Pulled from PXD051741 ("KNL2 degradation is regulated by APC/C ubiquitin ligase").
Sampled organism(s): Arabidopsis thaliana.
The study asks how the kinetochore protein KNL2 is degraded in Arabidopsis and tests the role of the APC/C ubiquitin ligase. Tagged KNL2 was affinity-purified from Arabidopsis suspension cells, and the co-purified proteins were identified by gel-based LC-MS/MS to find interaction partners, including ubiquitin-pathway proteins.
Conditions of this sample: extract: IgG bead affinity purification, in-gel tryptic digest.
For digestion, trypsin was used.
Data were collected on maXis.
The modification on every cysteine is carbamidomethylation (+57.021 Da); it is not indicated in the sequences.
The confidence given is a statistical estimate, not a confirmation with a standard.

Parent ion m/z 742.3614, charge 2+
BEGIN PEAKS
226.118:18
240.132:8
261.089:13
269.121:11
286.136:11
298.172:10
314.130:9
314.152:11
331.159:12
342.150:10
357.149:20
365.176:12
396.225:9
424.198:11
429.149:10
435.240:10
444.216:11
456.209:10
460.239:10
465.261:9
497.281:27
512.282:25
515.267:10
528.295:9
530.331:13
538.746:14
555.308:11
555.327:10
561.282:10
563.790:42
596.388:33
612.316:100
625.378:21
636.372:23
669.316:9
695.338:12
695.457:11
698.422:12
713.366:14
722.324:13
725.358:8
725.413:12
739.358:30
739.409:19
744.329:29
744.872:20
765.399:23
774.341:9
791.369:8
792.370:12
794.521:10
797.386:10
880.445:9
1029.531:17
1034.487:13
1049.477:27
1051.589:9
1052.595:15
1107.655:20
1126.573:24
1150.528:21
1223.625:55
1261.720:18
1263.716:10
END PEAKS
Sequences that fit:
1. (ac)-AM(ox)PPPGNVTTPSEK - 0.90
Modified residues: acetylation on the N-terminus and oxidation on M2
Formula: C63H102N16O23S
Calculated monoisotopic mass: 1482.7024 Da
Bond coverage: 5 of 13
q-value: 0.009
Measured neutral mass: 1482.708 Da
Order not shown by the fragments: A1-M2, P5-T9, P11-K14
Ions assigned: b2 at 261.089, int. M(ox)PP at 342.150, y4 at 460.239, y10^2 at 515.267, y5 at 561.282, y11^2 at 563.790, y12^2 at 612.316, y11 at 1126.573, y12 at 1223.625